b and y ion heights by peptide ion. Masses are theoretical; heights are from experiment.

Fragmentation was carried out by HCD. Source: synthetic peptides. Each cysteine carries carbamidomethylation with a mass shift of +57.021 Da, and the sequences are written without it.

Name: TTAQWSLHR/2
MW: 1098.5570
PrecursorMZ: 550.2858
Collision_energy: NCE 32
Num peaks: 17
175.119 205 y1
203.103 373 b2
274.140 24 b3
312.178 217 y2
349.690 48 y5++
402.198 96 b4
413.720 72 y6++
425.262 120 y3
449.238 229 y7++
499.762 120 y8++
512.294 626 y4
588.278 24 b5
698.373 999 y5
826.432 433 y6
897.469 698 y7
925.453 12 b8
998.517 36 y8

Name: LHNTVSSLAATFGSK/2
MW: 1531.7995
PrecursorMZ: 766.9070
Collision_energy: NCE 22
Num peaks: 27
147.113 10 y1
234.145 20 y2
251.150 999 b2
291.166 60 y3
365.193 200 b3
438.235 80 y4
466.241 190 b4
539.282 90 y5
548.293 20 b11++
565.309 420 b5
610.320 90 y6
652.341 80 b6
681.357 130 y7
710.365 569 y14++
739.373 40 b7
794.441 70 y8
852.457 70 b8
881.473 130 y9
923.495 80 b9
968.505 729 y10
994.532 70 b10
1067.573 240 y11
1095.579 50 b11
1168.621 250 y12
1282.664 989 y13
1299.669 20 b13
1386.701 20 b14

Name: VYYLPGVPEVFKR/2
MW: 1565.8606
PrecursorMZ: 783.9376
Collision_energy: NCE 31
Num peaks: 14
175.119 20 y1
263.139 420 b2
388.227 20 y6++
426.202 350 b3
514.798 150 y9++
539.286 20 b4
549.351 20 y4
571.340 30 y10++
775.446 250 y6
874.515 20 y7
931.536 70 y8
1028.589 999 y9
1141.673 70 y10
1304.736 50 y11

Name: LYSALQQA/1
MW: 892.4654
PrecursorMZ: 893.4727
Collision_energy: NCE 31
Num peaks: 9
218.114 590 y2
277.155 746 b2
346.172 975 y3
364.187 590 b3
435.224 999 b4
530.293 349 y5
548.308 470 b5
676.366 205 b6
804.425 217 b7

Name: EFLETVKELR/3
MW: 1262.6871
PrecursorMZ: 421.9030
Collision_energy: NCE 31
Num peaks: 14
175.119 284 y1
273.174 231 y4++
277.118 11 b2
288.203 547 y2
322.708 137 y5++
373.232 704 y6++
417.246 526 y3
437.753 778 y7++
494.295 725 y8++
545.341 999 y4
567.830 42 y9++
644.409 379 y5
745.457 526 y6
874.499 168 y7

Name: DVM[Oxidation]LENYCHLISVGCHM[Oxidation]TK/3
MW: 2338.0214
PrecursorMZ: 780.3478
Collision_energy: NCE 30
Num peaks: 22
147.113 29 y1
215.103 550 b2
248.160 43 y2
362.138 999 b3
395.196 145 y3
475.222 116 b4
532.255 130 y4
604.265 43 b5
649.821 145 y11++
692.285 43 y5
729.836 174 y12++
749.307 521 y6
811.368 145 y13++
848.375 174 y7
868.389 478 y14++
932.911 608 y15++
935.407 753 y8
989.453 622 y16++
1048.491 434 y9
1062.970 290 y17++
1161.575 174 y10
1298.634 101 y11

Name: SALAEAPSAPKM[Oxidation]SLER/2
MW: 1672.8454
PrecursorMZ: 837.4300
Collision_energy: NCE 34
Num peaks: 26
159.076 174 b2
175.119 111 y1
272.160 634 b3
304.162 16 y2
343.198 270 b4
417.246 32 y3
472.240 174 b5
474.253 63 y8++
504.278 63 y4
517.769 32 y9++
543.277 79 b6
566.295 396 y10++
601.814 238 y11++
651.313 32 y5
666.335 48 y12++
701.853 63 y13++
758.395 32 y14++
779.408 16 y6
798.399 16 b9
876.461 333 y7
947.498 63 y8
1034.530 111 y9
1131.583 999 y10
1202.620 238 y11
1331.662 127 y12
1402.699 63 y13

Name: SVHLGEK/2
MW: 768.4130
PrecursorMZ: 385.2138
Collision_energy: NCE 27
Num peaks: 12
147.113 200 y1
187.108 140 b2
276.155 60 y2
292.164 999 y5++
324.167 270 b3
333.177 260 y3
341.698 120 y6++
446.261 380 y4
494.272 60 b5
583.320 809 y5
623.315 70 b6
682.388 20 y6

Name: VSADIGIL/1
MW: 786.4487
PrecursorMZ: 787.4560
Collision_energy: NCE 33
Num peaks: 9
187.108 270 b2
245.186 60 y2
258.145 50 b3
302.207 30 y3
373.172 999 b4
415.292 50 y4
486.256 130 b5
543.277 460 b6
656.361 120 b7

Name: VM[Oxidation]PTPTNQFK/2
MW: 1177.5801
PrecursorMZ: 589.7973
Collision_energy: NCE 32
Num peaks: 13
147.113 20 y1
247.111 450 b2
294.181 20 y2
367.695 60 y6++
418.219 20 y7++
422.240 20 y3
466.745 80 y8++
536.283 40 y4
540.263 50 y9++
637.330 20 y5
734.383 569 y6
835.431 70 y7
932.484 999 y8

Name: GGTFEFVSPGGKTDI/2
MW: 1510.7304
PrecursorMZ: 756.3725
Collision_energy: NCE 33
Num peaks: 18
132.102 20 y1
216.098 150 b3
247.129 30 y2
344.187 30 y7++
348.177 20 y3
363.166 60 b4
476.271 90 y4
492.209 70 b5
533.293 90 y5
590.314 100 y6
639.277 70 b6
687.367 999 y7
774.399 689 y8
825.378 20 b8
873.468 170 y9
1020.536 180 y10
1149.579 80 y11
1296.647 20 y12

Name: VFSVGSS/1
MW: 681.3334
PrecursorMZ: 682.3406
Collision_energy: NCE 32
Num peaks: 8
193.082 235 y2
247.144 999 b2
250.103 255 y3
334.176 901 b3
349.172 196 y4
436.204 137 y5
490.266 59 b5
583.272 59 y6